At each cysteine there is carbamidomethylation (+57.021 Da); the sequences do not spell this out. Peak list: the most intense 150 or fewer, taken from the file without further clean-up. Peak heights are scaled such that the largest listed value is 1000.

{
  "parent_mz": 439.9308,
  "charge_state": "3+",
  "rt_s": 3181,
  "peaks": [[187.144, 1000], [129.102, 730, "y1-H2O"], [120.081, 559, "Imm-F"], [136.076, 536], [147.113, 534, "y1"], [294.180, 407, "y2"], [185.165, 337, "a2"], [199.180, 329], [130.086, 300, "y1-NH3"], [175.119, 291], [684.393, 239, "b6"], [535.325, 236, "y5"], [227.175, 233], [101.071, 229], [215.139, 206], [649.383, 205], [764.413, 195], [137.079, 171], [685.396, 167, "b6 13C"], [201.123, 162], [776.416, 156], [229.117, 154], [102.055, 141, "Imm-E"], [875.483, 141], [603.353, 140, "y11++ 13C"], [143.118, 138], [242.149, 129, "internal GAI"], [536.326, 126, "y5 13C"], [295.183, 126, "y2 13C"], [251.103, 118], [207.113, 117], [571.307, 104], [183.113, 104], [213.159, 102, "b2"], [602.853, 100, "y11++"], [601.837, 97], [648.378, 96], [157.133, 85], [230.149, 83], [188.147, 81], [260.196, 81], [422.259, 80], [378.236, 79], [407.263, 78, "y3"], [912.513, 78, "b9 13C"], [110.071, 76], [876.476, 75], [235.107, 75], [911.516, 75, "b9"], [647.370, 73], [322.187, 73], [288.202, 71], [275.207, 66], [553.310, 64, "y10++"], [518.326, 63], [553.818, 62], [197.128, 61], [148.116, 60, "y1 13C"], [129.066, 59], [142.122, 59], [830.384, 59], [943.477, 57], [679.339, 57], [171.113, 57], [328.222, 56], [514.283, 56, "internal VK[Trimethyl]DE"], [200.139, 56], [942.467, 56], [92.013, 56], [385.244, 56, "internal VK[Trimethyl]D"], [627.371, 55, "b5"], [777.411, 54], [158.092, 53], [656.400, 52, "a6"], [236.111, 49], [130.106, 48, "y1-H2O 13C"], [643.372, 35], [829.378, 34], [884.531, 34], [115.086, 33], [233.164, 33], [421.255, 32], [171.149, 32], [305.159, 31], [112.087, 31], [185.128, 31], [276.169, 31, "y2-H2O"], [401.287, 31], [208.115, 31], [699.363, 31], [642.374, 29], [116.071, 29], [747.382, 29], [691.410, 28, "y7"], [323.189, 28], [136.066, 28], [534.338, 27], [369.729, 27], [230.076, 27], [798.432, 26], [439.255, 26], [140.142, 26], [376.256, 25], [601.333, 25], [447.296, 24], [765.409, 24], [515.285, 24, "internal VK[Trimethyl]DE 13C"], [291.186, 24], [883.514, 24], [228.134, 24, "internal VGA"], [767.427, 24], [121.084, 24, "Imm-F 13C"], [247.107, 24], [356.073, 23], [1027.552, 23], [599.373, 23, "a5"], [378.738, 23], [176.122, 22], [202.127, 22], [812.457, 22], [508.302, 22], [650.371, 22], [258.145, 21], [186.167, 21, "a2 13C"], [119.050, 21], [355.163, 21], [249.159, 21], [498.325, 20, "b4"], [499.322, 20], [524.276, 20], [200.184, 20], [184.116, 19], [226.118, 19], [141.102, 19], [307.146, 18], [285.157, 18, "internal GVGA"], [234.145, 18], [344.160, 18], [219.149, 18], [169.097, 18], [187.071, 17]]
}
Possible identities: {"IVK[Trimethyl]DEGVGAIFK": 0.85}
Calculated mass: 1316.7704 Da | Precursor error: +0.1 ppm | Organism: Phaeocystis antarctica

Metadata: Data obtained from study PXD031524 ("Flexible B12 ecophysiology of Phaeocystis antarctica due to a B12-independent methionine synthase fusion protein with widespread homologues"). The sample derives from Phaeocystis antarctica. Protein cleavage by trypsin. Tandem mass spectra were obtained on Q Exactive.